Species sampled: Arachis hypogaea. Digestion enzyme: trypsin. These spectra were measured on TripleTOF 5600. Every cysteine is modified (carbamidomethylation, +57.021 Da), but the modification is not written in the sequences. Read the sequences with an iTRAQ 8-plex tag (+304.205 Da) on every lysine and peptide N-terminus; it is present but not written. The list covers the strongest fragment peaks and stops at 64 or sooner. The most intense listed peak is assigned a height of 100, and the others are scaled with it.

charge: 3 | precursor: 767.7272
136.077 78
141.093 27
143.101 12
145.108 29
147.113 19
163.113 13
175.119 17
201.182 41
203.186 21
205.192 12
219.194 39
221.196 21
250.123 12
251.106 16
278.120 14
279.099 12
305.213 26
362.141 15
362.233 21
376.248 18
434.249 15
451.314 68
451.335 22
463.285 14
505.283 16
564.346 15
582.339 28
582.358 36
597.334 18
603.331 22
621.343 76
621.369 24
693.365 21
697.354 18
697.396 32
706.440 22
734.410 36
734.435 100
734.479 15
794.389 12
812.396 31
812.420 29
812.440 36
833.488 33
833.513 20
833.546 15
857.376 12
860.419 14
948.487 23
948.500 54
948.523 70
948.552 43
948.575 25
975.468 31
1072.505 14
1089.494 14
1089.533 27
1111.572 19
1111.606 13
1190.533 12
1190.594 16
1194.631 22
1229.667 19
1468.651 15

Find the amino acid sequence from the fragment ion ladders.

At charge 3+, a precursor m/z of 767.7272 gives a neutral mass of 2300.160 Da.

y fragments, read from the C-terminus, starting with one water and one proton (19.018):
y1 451.314: +432.296 = K(+304.21)
y2 582.358: +131.044 = M
y3 697.396: +115.038 = D
y4 812.420: +115.024 = D
y5 975.468: +163.048 = Y
y(n) 1468.651: +493.183 = a gap, not read here
From the last y ion to the whole peptide (MH+): 832.52 = a gap, not read here

The b series goes from the N-terminus, and its starting value is a proton (1.007):
b1 362.233: +361.226 = G with the terminal +304.21
b2 463.285: +101.052 = T
b4 621.343: +158.058 = a gap that fits A + S, or G + T (order open)
b5 734.435: +113.092 = L/I
b6 833.513: +99.078 = V
b7 948.523: +115.010 = D
b8 1111.606: +163.083 = Y

Across the two ladders, b 1111.606 to the complement of y 975.468: 215.10 = a gap that fits N + T, or Q + S (order open)

Combined: GT[158.058 Da]LVDY[215.10 Da]YDDMK. These steps give only the mass of each gap. I and L are not distinguished.

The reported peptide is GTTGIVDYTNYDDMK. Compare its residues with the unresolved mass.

TG weighs 158.069, for the gap of 158.058.
TN weighs 215.091, for the gap of 215.10.
Its calculated mass is 2300.146 Da, and the precursor gives 2300.160.

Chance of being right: 99%
Fragment ions: Y immonium = 136.077 | int. DY = 279.099 | whole tag = 305.213 | b1 = 362.233 | y1 = 451.314 | b2 = 463.285 | y2-H2O = 564.346 | y2 = 582.358 | b4-H2O = 603.331 | b4 = 621.343 | y3 = 697.396 | a5 = 706.440 | b5 = 734.435 | y4-H2O = 794.389 | y4 = 812.420 | b6 = 833.513 | y12-H2O 2+ = 860.419 | b7 = 948.523 | y5 = 975.468 | y6-NH3 = 1072.505 | y6 = 1089.533 | b8 = 1111.606 | b9-H2O = 1194.631 | y9 = 1468.651